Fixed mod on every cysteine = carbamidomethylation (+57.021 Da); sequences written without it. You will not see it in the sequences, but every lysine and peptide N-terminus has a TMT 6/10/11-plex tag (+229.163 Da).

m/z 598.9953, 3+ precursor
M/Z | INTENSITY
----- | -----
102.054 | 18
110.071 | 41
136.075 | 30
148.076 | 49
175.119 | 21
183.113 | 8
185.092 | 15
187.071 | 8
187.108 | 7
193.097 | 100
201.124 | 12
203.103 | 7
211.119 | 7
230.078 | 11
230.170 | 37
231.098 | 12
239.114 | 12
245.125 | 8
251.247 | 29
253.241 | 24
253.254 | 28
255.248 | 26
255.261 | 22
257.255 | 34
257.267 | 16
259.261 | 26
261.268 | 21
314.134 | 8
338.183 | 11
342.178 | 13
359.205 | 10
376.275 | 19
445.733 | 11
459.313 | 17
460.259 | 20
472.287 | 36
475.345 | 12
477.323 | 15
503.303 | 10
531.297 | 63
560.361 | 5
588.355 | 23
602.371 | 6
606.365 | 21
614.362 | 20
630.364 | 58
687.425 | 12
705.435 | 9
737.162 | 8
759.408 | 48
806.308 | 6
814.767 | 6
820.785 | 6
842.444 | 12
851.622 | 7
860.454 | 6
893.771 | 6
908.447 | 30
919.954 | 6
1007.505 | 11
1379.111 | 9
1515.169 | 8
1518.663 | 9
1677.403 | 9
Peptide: ETAVETTEVETK - almost certain
Formula: C71[13C]8H133N15[15N]2O29
Mass error: -1.3 ppm
Intensity explained: 32%
Residues whose order the peaks leave open: E1-T2, T7-E8
Peaks accounted for: 102.054 (imm E), 230.170 (intact tag), 376.275 (y1), 459.313 (y2-H2O), 460.259 (b2), 477.323 (y2), 503.303 (a3), 531.297 (b3), 588.355 (y3-H2O), 602.371 (a4), 606.365 (y3), 630.364 (b4), 687.425 (y4-H2O), 705.435 (y4), 759.408 (b5), 842.444 (b6-H2O), 860.454 (b6)

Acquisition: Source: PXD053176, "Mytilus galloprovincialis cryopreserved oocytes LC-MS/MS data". The origin of the sample is Mytilus galloprovincialis. Sample details: material: oocytes; multiplexed conditions: seawater control, DMSO 1.5 M, ethylene glycol 1.5 M, each cryoprotectant with flash freezing or monitored slow freezing; fraction: 1. The digesting enzyme was trypsin. Spectra from LTQ Orbitrap Elite.